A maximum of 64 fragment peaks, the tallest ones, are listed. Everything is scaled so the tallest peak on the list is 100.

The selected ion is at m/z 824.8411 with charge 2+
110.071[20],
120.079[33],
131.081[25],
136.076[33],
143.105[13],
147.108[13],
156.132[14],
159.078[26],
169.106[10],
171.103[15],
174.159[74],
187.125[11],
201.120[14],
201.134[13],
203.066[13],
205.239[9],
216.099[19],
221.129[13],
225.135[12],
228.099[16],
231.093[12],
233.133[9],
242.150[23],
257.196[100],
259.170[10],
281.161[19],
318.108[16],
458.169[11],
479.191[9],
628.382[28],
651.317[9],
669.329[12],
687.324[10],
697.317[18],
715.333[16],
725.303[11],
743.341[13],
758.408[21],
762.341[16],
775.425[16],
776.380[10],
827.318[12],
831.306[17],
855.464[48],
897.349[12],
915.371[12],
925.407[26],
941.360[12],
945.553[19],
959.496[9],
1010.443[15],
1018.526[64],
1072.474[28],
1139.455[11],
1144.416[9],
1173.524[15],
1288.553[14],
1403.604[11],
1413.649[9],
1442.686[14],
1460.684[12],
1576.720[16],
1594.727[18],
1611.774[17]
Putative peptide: GTSDDTFYDHYSQL - 90%
Formula: C72H97N17O28
Monoisotopic mass: 1647.6689 Da
Bonds covered: 6 of 13
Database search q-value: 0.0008
Observed mass: 1647.668 Da
Order not shown by the fragments: G1-T2, S3-D4, D9-L14
Assignments:
110.07	imm. H
120.08	imm. F
131.08	a(2)
136.08	imm. Y
159.08	b(2)
228.10	b(3)-H2O
242.15	y(2)-H2O
762.34	y(6)
925.41	y(7)
1072.47	y(8)
1173.52	y(9)
1288.55	y(10)

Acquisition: The protein sample was treated with trypsin for digestion.